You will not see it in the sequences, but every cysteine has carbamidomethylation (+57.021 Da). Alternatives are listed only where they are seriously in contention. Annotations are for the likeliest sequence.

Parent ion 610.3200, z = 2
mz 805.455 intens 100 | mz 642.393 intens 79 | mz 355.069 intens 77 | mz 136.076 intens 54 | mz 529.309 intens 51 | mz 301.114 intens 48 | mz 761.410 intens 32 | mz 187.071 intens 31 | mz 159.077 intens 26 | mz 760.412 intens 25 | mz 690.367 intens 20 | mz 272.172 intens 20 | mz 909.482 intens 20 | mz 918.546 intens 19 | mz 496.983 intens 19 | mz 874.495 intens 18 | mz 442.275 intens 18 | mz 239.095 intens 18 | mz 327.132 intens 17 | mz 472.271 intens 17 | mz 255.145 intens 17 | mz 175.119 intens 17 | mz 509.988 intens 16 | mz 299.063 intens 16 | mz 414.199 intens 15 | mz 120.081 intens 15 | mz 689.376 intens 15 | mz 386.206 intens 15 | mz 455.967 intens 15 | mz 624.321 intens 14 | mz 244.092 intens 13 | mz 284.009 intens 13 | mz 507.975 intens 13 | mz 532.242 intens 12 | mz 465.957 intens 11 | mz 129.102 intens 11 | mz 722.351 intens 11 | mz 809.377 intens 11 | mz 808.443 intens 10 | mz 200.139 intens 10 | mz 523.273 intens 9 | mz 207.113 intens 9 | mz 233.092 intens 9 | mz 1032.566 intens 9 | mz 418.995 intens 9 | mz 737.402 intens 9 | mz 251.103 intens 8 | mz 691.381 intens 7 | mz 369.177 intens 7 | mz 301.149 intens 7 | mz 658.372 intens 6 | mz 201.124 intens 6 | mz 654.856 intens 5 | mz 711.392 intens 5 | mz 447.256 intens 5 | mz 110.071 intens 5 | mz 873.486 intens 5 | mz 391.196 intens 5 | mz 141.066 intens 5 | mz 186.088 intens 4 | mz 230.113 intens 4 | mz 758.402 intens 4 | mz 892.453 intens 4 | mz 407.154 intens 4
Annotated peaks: 175.119 y(1) | 272.172 y(2) | 442.275 y(4) | 529.309 y(5) | 642.393 y(6) | 805.455 y(7) | 918.546 y(8) | 187.071 b(2) | 301.114 b(3) | 414.199 b(4) | 255.145 y(2)-NH3 | 159.077 a(2) | 386.206 a(4) | 186.088 internal AN | 201.124 internal IS | 391.196 internal NLY | 136.076 imm Y
Candidates, best first:
#1 DANLYISGLPR with an M+1 precursor | 0.85
Elemental formula: C54H87N15O17 | Theoretical neutral mass: 1217.6404 Da | Bond coverage: 8 of 10 | Protein match: ELAV-like protein 1 (ELAVL1, Q15717) | Protein positions: 105-115 | Species: Homo sapiens | Residues whose order the peaks leave open: D1-A2, G8-L9

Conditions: Species of origin: Homo sapiens. Protease: trypsin. Fragmentation = HCD.